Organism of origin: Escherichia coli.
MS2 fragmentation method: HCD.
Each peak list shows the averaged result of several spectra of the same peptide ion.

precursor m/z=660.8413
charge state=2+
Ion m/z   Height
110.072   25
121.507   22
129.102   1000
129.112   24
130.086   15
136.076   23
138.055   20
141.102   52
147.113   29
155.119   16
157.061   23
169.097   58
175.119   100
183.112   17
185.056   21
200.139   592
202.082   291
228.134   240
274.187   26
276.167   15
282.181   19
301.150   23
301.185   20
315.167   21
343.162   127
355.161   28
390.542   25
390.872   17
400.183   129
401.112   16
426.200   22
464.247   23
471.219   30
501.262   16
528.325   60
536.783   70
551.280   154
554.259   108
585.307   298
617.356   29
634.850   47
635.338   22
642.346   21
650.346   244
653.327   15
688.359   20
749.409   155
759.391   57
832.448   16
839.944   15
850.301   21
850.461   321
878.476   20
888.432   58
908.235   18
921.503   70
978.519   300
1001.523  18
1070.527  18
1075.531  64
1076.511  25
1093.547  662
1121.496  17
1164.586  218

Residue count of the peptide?
Residue count: 13.

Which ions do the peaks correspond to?
175.12 = y_1, 276.17 = y_2, 464.25 = y_4, 551.28 = y_5, 650.35 = y_6, 749.41 = y_7, 850.46 = y_8, 921.50 = y_9, 978.52 = y_10, 1093.55 = y_11, 1164.59 = y_12, 228.13 = b_2, 343.16 = b_3, 400.18 = b_4, 471.22 = b_5, 832.45 = y_8-H2O, 1075.53 = y_11-H2O, 1076.51 = y_11-NH3, 554.26 = b_6-H2O, 653.33 = b_7-H2O, 129.10 = a_1, 200.14 = a_2, 315.17 = a_3, 129.11 = imm R

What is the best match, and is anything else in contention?
(cam)-VADGATVVSTSTR (very high)

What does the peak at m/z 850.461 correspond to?
It is y_8 at m/z 850.461: the last 8 residues (TVVSTSTR), charge 1+.

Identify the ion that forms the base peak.
The ion observed at m/z 129.102 is a_1. It represents the first residue (V), charge 1+, minus CO.

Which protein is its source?
Aconitate hydratase B (acnB, P36683), residues 779 to 791.

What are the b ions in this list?
b2, b3, b4 and b5.